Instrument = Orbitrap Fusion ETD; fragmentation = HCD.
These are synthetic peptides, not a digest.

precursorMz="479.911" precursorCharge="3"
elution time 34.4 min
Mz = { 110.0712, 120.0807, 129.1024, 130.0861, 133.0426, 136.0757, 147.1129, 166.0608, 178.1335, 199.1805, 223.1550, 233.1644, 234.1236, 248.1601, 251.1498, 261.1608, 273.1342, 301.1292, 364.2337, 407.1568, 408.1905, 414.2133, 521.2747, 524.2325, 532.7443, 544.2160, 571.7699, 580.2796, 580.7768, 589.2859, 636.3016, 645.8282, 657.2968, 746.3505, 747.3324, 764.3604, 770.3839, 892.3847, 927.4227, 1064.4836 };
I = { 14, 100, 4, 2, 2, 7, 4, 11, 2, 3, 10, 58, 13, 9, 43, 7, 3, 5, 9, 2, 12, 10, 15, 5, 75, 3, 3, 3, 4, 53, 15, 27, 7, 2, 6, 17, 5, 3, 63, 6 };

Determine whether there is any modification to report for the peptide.
Yes, specifically carbamidomethylation on C9.

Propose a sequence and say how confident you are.
FILHYQDLC(+57.02)TK
Certainty: confident
Also possible: none close

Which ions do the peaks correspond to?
{"y1": 147.1129, "y2": 248.1601, "y3": 408.1905, "y4": 521.2747, "y5": 636.3016, "y6": 764.3604, "y7": 927.4227, "y8": 1064.4836, "y8++": 532.7443, "y9++": 589.2859, "y10++": 645.8282, "b2": 261.1608, "y1-H2O": 129.1024, "y1-NH3": 130.0861, "y6-H2O": 746.3505, "y6-NH3": 747.3324, "y8-NH3++": 524.2325, "y9-H2O++": 580.2796, "y9-NH3++": 580.7768, "a2": 233.1644, "internal LH-CO": 223.1550, "internal LH": 251.1498, "internal HY-CO": 273.1342, "internal HY": 301.1292, "internal ILH": 364.2337, "internal YQD": 407.1568, "internal LHY": 414.2133, "internal HYQD": 544.2160, "Imm-H": 110.0712, "Imm-F": 120.0807, "Imm-C(cam)": 133.0426, "Imm-Y": 136.0757}

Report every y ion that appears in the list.
y1, y2, y3, y4, y5, y6, y7, y8, y9 and y10.